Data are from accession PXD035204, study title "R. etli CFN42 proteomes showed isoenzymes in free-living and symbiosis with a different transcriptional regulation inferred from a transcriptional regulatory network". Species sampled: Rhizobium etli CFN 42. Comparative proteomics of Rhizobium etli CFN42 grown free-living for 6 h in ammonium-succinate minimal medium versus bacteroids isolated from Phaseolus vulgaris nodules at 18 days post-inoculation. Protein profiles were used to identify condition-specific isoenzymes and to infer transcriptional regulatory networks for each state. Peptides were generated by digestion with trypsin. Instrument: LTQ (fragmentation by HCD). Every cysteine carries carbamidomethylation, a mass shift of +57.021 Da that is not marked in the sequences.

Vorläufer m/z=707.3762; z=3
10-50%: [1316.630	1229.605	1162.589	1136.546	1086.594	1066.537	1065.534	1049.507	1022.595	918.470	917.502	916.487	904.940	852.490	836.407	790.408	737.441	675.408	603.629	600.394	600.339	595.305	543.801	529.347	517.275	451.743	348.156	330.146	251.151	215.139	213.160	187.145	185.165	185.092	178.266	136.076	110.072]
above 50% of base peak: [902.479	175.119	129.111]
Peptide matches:
- VLVHGSVFDEANDHAVALAR	good
Modified residues: none; Molecular formula: C93H146N28O29; Calculated mass: 2119.0811 Da; Bonds covered: 6 of 19; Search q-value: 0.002; Source protein: L-serine ammonia-lyase (RHE_CH04092, Q2K2V1); Protein positions: 105-124; Species: Rhizobium etli; Residues whose order the peaks leave open: V1-L2, G5-D13, H14-A15, V16-A19
Ions assigned:
| m/z | ion |
|---|---|
| 110.072 | immonium H |
| 175.119 | y1 |
| 185.165 | a2 |
| 213.160 | b2 |
| 529.347 | y5 |
| 603.629 | y17^3 |
| 737.441 | y7 |
| 836.407 | y16^2 |
| 904.940 | y17^2 |
| 1065.534 | b10-18 |